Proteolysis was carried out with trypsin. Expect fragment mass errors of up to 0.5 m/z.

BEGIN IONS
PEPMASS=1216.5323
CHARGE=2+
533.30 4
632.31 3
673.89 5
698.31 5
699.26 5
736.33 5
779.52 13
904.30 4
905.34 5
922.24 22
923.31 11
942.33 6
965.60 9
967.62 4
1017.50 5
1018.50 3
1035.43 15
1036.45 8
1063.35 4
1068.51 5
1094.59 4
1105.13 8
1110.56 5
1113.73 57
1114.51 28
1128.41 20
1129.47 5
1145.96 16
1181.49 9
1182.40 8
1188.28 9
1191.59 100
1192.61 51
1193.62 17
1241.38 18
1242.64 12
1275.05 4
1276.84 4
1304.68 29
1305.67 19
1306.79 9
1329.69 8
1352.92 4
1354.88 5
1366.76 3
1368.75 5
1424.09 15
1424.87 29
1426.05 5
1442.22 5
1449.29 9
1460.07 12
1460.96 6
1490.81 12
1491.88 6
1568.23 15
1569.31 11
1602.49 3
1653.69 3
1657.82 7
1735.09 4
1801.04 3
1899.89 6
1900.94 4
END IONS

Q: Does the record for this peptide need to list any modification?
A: Yes. Modification(s): carbamylation on the N-terminus.

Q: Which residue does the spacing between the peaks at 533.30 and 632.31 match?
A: The peaks are 99.01 apart, matching valine (V) with residue mass 99.07.

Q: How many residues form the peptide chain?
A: Number of residues: 19.

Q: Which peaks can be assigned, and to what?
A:
533.30  y4
632.31  y5 +V
779.52  y6 +F
965.60  y7 +W
1094.59  y8 +E
1191.59  y9 +P
1304.68  y10 +L
1490.81  y12 +GE
1113.73  y18^2+
698.31  b5
942.33  b7 +DE
1128.41  b9 +GE
1241.38  b10 +L
1653.69  b13 +PEW
1899.89  b15 +FV
1110.56  b9-18
1129.47  b9 isotope
1192.61  y9 isotope
1305.67  y10 isotope
1491.88  y12 isotope
1900.94  b15 isotope

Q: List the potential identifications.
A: (carb)-YTFNEDEGELPEWFVQEEK
Confidence in the match: high, 85%

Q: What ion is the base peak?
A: The peak at m/z 1191.59 is y9: the last 9 residues (PEWFVQEEK), charge 1+.

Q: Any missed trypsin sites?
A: None were missed.

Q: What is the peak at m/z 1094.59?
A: The annotation at m/z 1094.59 is y8, which stands for the last 8 residues (EWFVQEEK), charge 1+.

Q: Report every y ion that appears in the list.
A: y4, y5, y6, y7, y8, y9, y10, y12 and y18.